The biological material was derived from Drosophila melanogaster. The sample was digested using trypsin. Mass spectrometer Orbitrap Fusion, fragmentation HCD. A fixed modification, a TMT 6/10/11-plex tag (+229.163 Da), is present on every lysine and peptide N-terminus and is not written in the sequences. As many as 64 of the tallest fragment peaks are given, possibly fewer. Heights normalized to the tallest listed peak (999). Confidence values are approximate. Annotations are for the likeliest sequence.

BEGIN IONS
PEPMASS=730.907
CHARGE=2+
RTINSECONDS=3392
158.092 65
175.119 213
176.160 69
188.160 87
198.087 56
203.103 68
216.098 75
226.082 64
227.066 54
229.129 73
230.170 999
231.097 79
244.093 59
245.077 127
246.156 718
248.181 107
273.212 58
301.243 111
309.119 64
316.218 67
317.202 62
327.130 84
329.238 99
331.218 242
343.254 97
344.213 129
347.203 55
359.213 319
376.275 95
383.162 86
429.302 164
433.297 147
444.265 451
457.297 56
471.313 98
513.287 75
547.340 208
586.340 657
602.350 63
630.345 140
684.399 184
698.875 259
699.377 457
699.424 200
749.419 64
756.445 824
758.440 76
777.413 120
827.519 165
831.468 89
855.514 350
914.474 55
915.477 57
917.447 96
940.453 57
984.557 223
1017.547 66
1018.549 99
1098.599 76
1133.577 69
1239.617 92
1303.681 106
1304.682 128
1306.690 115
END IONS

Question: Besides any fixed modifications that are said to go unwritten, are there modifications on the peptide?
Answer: The answer is no.

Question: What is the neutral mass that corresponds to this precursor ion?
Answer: Mass (neutral) 1459.799 Da, computed as (m/z − 1.00728) × 2.

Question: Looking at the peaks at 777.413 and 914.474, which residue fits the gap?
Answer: The two peaks differ by 137.061; this matches histidine (H), residue mass 137.059.

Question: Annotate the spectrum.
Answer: 230.17 -> tag ion | 301.24 -> a1 | 329.24 -> b1 | 376.28 -> y1 | 433.30 -> y2 | 444.27 -> b2 | 547.34 -> y3 | 602.35 -> a3 | 630.35 -> b3 | 684.40 -> y4 | 749.42 -> a4 | 777.41 -> b4 | 831.47 -> y5 | 914.47 -> b5 | 915.48 -> b5 M+1 | 1017.55 -> y6

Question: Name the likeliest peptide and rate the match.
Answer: VDWFHNGK, near certain, 99%

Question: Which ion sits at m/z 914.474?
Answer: The identity of the m/z 914.474 peak is b5: the first 5 residues (VDWFH), charge 1+.

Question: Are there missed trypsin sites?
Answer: No missed sites.